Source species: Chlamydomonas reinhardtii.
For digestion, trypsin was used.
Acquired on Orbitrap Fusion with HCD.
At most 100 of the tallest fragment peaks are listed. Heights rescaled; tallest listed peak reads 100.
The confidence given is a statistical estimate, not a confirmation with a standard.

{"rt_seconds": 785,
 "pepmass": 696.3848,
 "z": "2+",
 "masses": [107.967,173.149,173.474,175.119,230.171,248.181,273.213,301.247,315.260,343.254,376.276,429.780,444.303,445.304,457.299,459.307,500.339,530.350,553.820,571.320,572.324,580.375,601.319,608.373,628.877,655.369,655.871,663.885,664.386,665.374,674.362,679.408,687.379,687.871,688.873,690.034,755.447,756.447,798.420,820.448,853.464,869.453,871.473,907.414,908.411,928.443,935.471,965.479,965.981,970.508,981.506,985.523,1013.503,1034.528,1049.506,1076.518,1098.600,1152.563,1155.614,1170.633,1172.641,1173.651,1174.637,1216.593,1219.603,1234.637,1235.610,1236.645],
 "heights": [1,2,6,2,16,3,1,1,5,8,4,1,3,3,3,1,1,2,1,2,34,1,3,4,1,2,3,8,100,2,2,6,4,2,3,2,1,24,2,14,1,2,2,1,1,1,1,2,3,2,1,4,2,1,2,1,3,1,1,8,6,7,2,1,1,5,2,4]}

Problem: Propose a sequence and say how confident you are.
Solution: [TMT6plex]-LNDPEAM[Oxidation]K[TMT6plex] (very high)

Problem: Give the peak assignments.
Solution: 376.276 [y1 +K[TMT6plex]], 820.448 [y5], 935.471 [y6 +D], 1049.506 [y7 +N], 343.254 [b1 +[TMT6plex]-L], 457.299 [b2 +N], 572.324 [b3 +D], 798.420 [b5 +PE], 869.453 [b6 +A], 530.350 [y3-CH4SO], 756.447 [y5-CH4SO], 871.473 [y6-CH4SO], 315.260 [a1], 664.386 [precursor-CH4SO 2+], 687.379 [precursor-H2O 2+], 687.871 [precursor-NH3 2+], 230.171 [cleaved tag]